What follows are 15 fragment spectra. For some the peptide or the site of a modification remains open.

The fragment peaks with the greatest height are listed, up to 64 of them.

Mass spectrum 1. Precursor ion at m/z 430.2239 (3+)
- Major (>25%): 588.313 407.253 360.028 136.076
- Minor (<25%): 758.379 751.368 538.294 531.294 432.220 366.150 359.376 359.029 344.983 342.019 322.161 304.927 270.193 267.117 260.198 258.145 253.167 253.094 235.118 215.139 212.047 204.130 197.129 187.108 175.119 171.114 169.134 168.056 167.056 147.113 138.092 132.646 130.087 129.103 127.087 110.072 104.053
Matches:
  LRHMYGVNE[+14.0157]R 90%
Calculated monoisotopic mass: 1287.6506 Da | Explained intensity: 38% | Bonds covered: 7 of 9 | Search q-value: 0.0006 | Species: Bacillus subtilis | Measured neutral mass: 1287.650 Da
Interpreted peaks: 104.05 (imm(M)); 110.07 (imm(H)); 127.09 (b2-NH3(2+)); 136.08 (imm(Y)); 175.12 (y1); 204.13 (b3(2+)); 253.17 (b2-NH3); 270.19 (b2); 407.25 (b3); 432.22 (y3); 531.29 (y4); 538.29 (b4); 588.31 (y5); 758.38 (b6)

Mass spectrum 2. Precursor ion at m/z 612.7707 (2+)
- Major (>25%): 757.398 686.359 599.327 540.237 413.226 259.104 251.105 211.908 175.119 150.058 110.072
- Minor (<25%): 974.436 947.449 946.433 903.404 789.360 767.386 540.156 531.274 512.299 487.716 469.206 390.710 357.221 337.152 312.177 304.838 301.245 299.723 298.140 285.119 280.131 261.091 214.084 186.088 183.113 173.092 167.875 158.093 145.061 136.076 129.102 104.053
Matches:
  RTVC[+71.0371]EENATM 85%
  another sequence or form 15%
Species: Bacillus subtilis | Measured neutral mass: 1223.527 Da
Interpreted peaks: 104.05 (imm(M)); 150.06 (y1); 251.11 (y2); 357.22 (b3); 487.72 (b8(2+)); 531.27 (b4); 789.36 (b6); 903.40 (b7); 974.44 (b8)

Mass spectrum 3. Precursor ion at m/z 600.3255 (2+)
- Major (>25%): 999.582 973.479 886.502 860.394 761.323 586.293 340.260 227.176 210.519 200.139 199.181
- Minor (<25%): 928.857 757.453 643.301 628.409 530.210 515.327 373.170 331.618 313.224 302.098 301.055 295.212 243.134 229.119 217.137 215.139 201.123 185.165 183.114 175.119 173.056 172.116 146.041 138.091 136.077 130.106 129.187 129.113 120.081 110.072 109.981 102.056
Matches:
  IILVC[+71.0371]PQ[+0.9840]GER 50%
  another sequence or form 50%
Measured neutral mass: 1198.636 Da
Interpreted peaks: 102.06 (imm(E)); 129.11 (imm(R)); 175.12 (y1); 199.18 (a2); 227.18 (b2); 340.26 (b3); 761.32 (y6); 860.39 (y7); 973.48 (y8)

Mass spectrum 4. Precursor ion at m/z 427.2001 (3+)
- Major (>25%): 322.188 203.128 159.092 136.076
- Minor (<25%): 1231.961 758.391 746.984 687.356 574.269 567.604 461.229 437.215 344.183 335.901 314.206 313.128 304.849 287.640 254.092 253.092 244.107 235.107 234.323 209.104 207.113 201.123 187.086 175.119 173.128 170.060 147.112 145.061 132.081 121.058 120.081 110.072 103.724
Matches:
  DGWYALHDFR 99%
Calculated monoisotopic mass: 1278.5782 Da | Explained intensity: 68% | Bonds covered: 7 of 9 | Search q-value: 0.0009 | Species: Bacillus subtilis | Measured neutral mass: 1278.578 Da
Interpreted peaks: 110.07 (imm(H)); 120.08 (imm(F)); 136.08 (imm(Y)); 145.06 (a2); 159.09 (imm(W)); 175.12 (y1); 207.11 (int. YA-CO); 235.11 (int. YA); 244.11 (int. GW); 253.09 (int. HD); 287.64 (y4(2+)); 322.19 (y2); 344.18 (y5(2+)); 437.22 (y3); 461.23 (y7(2+)); 574.27 (y4); 687.36 (y5); 758.39 (y6)

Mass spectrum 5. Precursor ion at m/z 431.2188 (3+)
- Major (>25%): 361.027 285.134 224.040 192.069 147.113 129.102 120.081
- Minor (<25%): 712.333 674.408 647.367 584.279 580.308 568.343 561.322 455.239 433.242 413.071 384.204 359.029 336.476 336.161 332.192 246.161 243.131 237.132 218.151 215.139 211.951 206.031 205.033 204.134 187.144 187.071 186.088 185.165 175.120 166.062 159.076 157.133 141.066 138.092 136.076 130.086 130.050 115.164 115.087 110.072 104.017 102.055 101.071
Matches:
  FHVAEQFTGQK 99%
Calculated monoisotopic mass: 1290.6357 Da | Explained intensity: 43% | Bonds covered: 9 of 10 | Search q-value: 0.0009 | Species: Bacillus subtilis | Measured neutral mass: 1290.635 Da
Interpreted peaks: 101.07 (imm(Q)); 102.06 (imm(E)); 110.07 (imm(H)); 120.08 (imm(F)); 129.10 (y1-H2O); 130.09 (y1-NH3); 138.09 (y2(2+)); 147.11 (y1); 285.13 (b2); 332.19 (y3); 384.20 (b3); 433.24 (y4); 455.24 (b4); 580.31 (y5); 584.28 (b5); 712.33 (b6)

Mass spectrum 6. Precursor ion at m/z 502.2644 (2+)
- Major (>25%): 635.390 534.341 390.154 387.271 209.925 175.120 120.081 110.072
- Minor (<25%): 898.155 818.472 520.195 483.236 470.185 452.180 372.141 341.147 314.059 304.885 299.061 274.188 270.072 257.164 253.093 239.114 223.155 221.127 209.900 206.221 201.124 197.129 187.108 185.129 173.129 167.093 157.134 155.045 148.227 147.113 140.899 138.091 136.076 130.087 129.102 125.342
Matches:
  GN[-17.0265]DVTFLVR 75%
  another sequence or form 25%
Measured neutral mass: 1002.514 Da
Interpreted peaks: 120.08 (imm(F)); 155.05 (b2); 173.13 (int. VT-CO); 175.12 (y1); 201.12 (int. VT); 257.16 (y2-NH3); 270.07 (b3); 274.19 (y2); 387.27 (y3); 452.18 (b5-H2O); 470.19 (b5); 534.34 (y4); 635.39 (y5)

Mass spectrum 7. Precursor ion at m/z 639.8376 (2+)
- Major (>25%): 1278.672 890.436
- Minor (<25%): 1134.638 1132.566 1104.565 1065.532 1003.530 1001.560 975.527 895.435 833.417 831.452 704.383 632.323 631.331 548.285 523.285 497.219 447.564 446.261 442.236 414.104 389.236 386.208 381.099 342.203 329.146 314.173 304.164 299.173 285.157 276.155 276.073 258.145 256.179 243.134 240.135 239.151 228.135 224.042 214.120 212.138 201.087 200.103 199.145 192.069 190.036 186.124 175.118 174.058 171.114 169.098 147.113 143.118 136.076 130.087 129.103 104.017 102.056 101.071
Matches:
  VRYEVGEGIEK 99%
Calculated monoisotopic mass: 1277.6616 Da | Explained intensity: 69% | Bonds covered: 8 of 10 | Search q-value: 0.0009 | Species: Bacillus subtilis | Measured neutral mass: 1277.661 Da
Interpreted peaks: 102.06 (imm(E)); 129.10 (y1-H2O); 130.09 (y1-NH3); 136.08 (imm(Y)); 147.11 (y1); 239.15 (b2-NH3); 256.18 (b2); 258.15 (y2-H2O); 276.16 (y2); 389.24 (y3); 446.26 (y4); 548.29 (b4); 631.33 (parent-NH3(2+)); 632.32 (y6); 704.38 (b6); 833.42 (b7); 890.44 (b8); 975.53 (a9); 1003.53 (b9); 1104.57 (a10); 1132.57 (b10); 1278.67 (parent)

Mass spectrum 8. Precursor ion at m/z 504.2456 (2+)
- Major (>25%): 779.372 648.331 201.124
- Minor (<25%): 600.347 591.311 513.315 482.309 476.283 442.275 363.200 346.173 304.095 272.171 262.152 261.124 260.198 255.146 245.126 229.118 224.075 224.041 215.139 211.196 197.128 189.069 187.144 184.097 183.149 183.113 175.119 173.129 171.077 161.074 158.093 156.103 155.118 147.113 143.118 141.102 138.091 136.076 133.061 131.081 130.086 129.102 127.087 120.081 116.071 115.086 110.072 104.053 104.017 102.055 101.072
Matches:
  DIMGDITSR 99%
Calculated monoisotopic mass: 1006.4753 Da | Explained intensity: 71% | Bonds covered: 7 of 8 | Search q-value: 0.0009 | Species: Bacillus subtilis | Measured neutral mass: 1006.477 Da
Interpreted peaks: 104.05 (imm(M)); 158.09 (y1-NH3); 161.07 (int. MG-CO); 175.12 (y1); 187.14 (int. IT-CO); 189.07 (int. MG); 197.13 (int. IT-H2O); 201.12 (a2); 215.14 (int. IT); 229.12 (b2); 245.13 (y2-NH3); 262.15 (y2); 304.10 (int. MGD); 346.17 (y3-NH3); 363.20 (y3); 476.28 (y4); 591.31 (y5); 648.33 (y6); 779.37 (y7)

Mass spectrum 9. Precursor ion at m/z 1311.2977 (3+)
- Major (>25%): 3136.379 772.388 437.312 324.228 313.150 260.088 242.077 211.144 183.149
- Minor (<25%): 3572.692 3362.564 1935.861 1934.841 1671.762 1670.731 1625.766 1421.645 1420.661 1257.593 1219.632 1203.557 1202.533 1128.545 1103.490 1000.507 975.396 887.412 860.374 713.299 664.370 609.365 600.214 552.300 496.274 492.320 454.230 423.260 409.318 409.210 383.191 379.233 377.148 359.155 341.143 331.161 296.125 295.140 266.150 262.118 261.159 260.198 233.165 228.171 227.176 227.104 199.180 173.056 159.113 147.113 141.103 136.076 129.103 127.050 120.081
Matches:
  GDSVPILLPEDEELFDKVTYSYYEQLDGYEYLK with an M+1 precursor 99%
Calculated monoisotopic mass: 3929.8663 Da | Explained intensity: 57% | Bonds covered: 17 of 32 | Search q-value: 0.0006 | Species: Bacillus subtilis | Measured neutral mass: 3930.871 Da (M+1 peak)
Interpreted peaks: 120.08 (imm(F)); 129.10 (y1-H2O); 136.08 (imm(Y)); 147.11 (y1); 173.06 (b2); 242.08 (b3-H2O); 260.09 (b3); 260.20 (y2); 324.23 (int. PIL); 331.16 (a4); 341.14 (b4-H2O); 359.16 (b4); 423.26 (y3); 437.31 (int. PILL); 552.30 (y4); 600.21 (int. PEDEE); 664.37 (b7-H2O); 713.30 (int. PEDEEL); 772.39 (y6); 887.41 (y7); 1000.51 (y8); 1128.55 (y9); 1203.56 (y19-H2O(2+)); 1257.59 (y10); 1420.66 (y11); 1670.73 (y13); 1934.84 (y15); 3136.38 (y25); 3362.56 (y27); 3572.69 (y29)

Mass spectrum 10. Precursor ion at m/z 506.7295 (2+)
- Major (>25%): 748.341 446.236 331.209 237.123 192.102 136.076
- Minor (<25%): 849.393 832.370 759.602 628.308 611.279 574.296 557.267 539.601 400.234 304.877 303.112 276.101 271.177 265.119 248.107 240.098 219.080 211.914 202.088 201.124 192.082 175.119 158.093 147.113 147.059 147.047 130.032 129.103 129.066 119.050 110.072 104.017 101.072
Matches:
  YTC[+71.0371]QN[+0.9840]GVR 90%
Species: Bacillus subtilis | Measured neutral mass: 1011.444 Da
Interpreted peaks: 101.07 (imm(Q)); 136.08 (imm(Y)); 158.09 (y1-NH3); 175.12 (y1); 237.12 (a2); 248.11 (int. TC[+71.0371]-CO); 265.12 (b2); 276.10 (int. TC[+71.0371]); 303.11 (int. C[+71.0371]Q); 331.21 (y3); 446.24 (y4); 557.27 (y5-NH3); 574.30 (y5); 748.34 (y6); 832.37 (y7-NH3); 849.39 (y7)

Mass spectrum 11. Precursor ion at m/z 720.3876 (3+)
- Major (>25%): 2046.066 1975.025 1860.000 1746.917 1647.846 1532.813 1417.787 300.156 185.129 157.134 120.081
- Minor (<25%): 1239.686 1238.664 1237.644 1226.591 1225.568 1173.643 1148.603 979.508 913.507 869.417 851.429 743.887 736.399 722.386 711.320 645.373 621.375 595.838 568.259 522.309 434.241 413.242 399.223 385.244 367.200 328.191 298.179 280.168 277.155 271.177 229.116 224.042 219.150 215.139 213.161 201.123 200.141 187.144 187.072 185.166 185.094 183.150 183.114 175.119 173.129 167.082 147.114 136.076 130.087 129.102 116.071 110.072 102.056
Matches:
  IADLVDDQVGRE[+14.0157]NVVAYLR 55%
  IADLVDDQVGR[+14.0157]ENVVAYLR 30%
  another sequence or form 15%
The fragments leave the site open.
Species: Bacillus subtilis | Measured neutral mass: 2158.141 Da
Interpreted peaks under the best match: 136.08 (imm(Y)); 157.13 (a2); 175.12 (y1); 185.13 (b2); 185.17 (int. LV-CO); 187.07 (int. AD); 213.16 (int. LV); 271.18 (y2-NH3); 277.16 (int. YL); 300.16 (b3); 385.24 (a4); 399.22 (int. ADLV); 413.24 (b4); 434.24 (y3-NH3); 522.31 (y4); 595.84 (y10(2+)); 621.38 (y5); 645.37 (y11(2+)); 979.51 (y17-NH3(2+)); 1173.64 (y10-NH3); 1417.79 (y12); 1532.81 (y13); 1647.85 (y14); 1746.92 (y15); 1860.00 (y16); 1975.03 (y17); 2046.07 (y18)

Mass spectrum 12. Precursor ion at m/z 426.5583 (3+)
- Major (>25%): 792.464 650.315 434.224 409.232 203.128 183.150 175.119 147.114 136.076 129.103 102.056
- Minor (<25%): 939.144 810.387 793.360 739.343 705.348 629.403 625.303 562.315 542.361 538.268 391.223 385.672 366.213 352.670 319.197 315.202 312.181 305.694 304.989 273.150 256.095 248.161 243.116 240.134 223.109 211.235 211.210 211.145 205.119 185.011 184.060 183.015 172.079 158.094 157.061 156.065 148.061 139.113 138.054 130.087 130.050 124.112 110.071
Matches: no reliable match
Measured neutral mass: 1276.653 Da

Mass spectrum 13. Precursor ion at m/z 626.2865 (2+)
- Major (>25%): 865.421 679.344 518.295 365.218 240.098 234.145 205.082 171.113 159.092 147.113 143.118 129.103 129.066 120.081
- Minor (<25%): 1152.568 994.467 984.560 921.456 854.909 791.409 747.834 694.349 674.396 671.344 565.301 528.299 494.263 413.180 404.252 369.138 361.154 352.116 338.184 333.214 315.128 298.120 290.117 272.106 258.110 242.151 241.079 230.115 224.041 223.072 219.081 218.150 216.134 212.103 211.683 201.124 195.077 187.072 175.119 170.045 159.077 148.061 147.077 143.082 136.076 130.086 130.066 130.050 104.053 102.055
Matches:
  EQEWNAQ[+0.9840]FAK 99%
Calculated monoisotopic mass: 1250.5568 Da | Explained intensity: 37% | Bonds covered: 8 of 9 | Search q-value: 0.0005 | Species: Bacillus subtilis | Measured neutral mass: 1250.558 Da
Interpreted peaks: 102.06 (a1); 120.08 (imm(F)); 129.10 (y1-H2O); 130.09 (y1-NH3); 147.11 (y1); 159.09 (imm(W)); 201.12 (y2-NH3); 218.15 (y2); 230.12 (a2); 240.10 (b2-H2O); 258.11 (b2); 365.22 (y3); 369.14 (b3-H2O); 494.26 (y4); 565.30 (y5); 679.34 (y6); 865.42 (y7); 994.47 (y8)

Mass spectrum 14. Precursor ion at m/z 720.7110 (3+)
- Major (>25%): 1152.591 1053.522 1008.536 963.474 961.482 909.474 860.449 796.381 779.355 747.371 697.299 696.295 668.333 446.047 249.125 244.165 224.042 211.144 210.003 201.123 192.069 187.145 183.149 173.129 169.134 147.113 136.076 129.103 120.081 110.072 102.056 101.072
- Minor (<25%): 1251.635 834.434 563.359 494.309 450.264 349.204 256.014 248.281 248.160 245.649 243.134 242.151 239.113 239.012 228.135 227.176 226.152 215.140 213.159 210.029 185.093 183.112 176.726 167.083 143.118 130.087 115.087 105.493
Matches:
  VGPLTIGGNN[+0.9840]EVVIQSMTTTK 45%
  VGPLTIGGN[+0.9840]NEVVIQSMTTTK 40%
  another sequence or form 15%
The fragments leave the site open.
Species: Bacillus subtilis | Measured neutral mass: 2159.111 Da
Interpreted peaks under the best match: 101.07 (imm(Q)); 102.06 (imm(E)); 129.10 (a2); 130.09 (y1-NH3); 147.11 (y1); 226.15 (a3); 228.14 (int. IGG); 248.16 (y2); 349.20 (y3); 450.26 (y4); 563.36 (b6-H2O); 668.33 (y6); 779.36 (y7-NH3); 796.38 (y7); 909.47 (y8); 1008.54 (y9); 1053.52 (b11); 1152.59 (b12); 1251.64 (b13)

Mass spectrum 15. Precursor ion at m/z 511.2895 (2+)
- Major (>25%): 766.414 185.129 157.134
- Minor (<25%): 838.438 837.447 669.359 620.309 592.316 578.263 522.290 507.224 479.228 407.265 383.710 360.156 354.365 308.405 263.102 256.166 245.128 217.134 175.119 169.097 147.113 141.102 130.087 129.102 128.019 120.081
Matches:
  ALAPFDFLK 99%
Calculated monoisotopic mass: 1020.5644 Da | Explained intensity: 92% | Bonds covered: 6 of 8 | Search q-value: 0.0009 | Species: Bacillus subtilis | Measured neutral mass: 1020.564 Da
Interpreted peaks: 120.08 (imm(F)); 129.10 (y1-H2O); 130.09 (y1-NH3); 141.10 (int. AP-CO); 147.11 (y1); 157.13 (a2); 169.10 (int. AP); 185.13 (b2); 217.13 (int. PF-CO); 245.13 (int. PF); 256.17 (b3); 263.10 (int. FD); 360.16 (int. PFD); 383.71 (y6(2+)); 407.27 (y3); 507.22 (int. PFDF); 522.29 (y4); 620.31 (int. PFDFL); 669.36 (y5); 766.41 (y6); 837.45 (y7)

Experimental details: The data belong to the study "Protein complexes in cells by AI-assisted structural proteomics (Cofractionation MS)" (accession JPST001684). Origin (species): Bacillus subtilis subsp. subtilis str. 168. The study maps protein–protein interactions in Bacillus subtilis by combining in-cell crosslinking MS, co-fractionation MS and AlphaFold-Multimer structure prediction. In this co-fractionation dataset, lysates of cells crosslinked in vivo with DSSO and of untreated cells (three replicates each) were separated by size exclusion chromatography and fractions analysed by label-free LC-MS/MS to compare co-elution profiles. B. subtilis 168 cells crosslinked in cell with DSSO or untreated, lysed, native size-exclusion co-fractionation, trypsin digestion, C18 cleanup; label-free LC-MS/MS on Q Exactive HF with Ultimate 3000, 90 min gradient; MaxQuant peak lists. The enzyme used for digestion was trypsin.